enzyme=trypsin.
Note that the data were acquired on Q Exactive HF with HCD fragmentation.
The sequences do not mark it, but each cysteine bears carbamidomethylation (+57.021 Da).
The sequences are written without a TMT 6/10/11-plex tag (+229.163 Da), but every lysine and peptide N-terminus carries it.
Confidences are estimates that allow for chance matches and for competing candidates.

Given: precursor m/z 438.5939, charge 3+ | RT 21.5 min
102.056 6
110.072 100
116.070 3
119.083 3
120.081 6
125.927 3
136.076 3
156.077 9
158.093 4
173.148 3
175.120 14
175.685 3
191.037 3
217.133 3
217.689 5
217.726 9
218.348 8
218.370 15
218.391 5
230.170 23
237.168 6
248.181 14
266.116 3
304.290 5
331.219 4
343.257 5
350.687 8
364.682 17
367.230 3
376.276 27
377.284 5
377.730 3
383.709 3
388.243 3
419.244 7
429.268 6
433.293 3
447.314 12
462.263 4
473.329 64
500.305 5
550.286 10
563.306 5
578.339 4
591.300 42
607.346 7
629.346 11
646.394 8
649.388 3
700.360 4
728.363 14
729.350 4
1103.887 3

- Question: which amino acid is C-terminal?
  Lysine (K)

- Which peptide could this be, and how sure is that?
  TMEHIPK
ID confidence: 0.98
Also possible: nothing close

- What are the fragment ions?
  * 376.28 = y1
* 473.33 = y2
* 237.17 = y2++
* 331.22 = b1
* 462.26 = b2
* 591.30 = b3
* 728.36 = b4
* 364.68 = b4++
* 563.31 = a3
* 102.06 = Imm-E
* 110.07 = Imm-H
* 230.17 = tag ion

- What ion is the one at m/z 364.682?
  Ion: b4++. m/z: 364.682. Corresponds to the first 4 residues (TMEH), charge 2+.

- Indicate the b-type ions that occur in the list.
  b1, b2, b3 and b4.

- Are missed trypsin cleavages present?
  Missed sites: 0.

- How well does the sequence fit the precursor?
  The theoretical m/z is 438.5932, which gives an error of +1.5 ppm.